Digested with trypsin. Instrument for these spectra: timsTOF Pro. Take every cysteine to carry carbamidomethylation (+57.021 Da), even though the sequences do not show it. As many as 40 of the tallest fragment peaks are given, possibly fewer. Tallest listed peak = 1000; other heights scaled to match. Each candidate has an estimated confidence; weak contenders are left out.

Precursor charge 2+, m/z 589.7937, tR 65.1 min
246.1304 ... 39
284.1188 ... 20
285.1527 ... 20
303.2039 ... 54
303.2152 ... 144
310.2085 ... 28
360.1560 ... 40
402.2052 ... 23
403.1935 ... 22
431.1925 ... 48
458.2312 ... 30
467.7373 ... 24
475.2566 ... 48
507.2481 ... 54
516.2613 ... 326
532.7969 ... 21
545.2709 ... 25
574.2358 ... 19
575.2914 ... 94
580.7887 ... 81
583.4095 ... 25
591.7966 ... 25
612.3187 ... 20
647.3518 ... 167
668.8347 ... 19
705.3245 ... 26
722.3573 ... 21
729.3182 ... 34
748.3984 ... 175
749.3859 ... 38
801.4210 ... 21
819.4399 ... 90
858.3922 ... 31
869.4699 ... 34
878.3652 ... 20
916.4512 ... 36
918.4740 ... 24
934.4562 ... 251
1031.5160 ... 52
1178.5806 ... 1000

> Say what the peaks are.
303.22 is y2 +KR | 475.26 is y4 +GD | 647.35 is y6 +AT | 748.40 is y7 +T | 819.44 is y8 +A | 934.46 is y9 +D | 467.74 is y9(2+) | 1031.52 is y10 +P | 516.26 is y10(2+) | 360.16 is b3 +FPD | 431.19 is b4 +A | 458.23 is y4-NH3 | 801.42 is y8-H2O | 916.45 is y9-H2O | 507.25 is y10-H2O(2+) | 580.79 is prec-H2O(2+) | 1178.58 is prec

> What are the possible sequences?
1. FPDATATGDKR (high, 99%)

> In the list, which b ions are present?
b3 and b4.

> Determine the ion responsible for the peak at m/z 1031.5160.
Identity of m/z 1031.5160: y10 - the last 10 residues (PDATATGDKR), charge 1+.

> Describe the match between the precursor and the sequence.
The m/z calculates to 589.7937, so the error is +0.1 ppm.